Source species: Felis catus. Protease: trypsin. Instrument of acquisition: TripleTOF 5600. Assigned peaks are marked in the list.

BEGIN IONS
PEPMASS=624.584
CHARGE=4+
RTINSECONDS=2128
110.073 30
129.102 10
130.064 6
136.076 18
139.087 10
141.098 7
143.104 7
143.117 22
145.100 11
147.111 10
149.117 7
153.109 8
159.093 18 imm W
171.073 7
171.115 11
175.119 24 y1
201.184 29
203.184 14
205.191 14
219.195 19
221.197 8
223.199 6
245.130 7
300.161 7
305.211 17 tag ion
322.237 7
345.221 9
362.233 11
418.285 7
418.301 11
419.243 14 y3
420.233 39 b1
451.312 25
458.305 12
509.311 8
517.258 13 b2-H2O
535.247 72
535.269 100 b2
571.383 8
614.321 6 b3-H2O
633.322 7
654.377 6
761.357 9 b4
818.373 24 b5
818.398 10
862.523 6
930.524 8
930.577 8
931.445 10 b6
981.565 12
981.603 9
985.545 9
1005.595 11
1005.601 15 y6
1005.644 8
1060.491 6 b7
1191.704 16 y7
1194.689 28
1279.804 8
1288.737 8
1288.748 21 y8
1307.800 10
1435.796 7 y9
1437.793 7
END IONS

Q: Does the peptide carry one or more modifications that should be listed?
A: Yes, the peptide is modified: an iTRAQ 8-plex tag on the N-terminus and an iTRAQ 8-plex tag on K13.

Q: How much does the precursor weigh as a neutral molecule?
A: Neutral mass = 4 × (m/z − 1.00728) = 2494.307 Da.

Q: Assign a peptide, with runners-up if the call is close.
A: [iTRAQ8plex]-DDPEGLEFPWGPK[iTRAQ8plex]PFR - confident